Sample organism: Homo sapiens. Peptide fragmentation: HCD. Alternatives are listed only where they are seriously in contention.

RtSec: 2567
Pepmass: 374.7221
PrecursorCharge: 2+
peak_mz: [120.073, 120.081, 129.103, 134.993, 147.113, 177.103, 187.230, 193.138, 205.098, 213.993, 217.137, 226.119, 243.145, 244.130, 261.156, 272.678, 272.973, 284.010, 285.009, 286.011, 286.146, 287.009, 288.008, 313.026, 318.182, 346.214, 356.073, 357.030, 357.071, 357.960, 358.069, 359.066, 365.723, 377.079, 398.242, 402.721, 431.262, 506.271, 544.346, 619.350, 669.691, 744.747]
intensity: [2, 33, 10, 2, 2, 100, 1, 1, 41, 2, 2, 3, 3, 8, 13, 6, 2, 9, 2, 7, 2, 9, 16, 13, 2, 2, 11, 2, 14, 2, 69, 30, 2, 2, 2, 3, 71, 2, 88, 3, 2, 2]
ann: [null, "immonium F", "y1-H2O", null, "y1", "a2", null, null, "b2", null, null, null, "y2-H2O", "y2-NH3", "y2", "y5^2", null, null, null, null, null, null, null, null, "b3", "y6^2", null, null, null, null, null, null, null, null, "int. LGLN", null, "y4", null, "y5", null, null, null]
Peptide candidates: {"GFLGLNK": "70%"}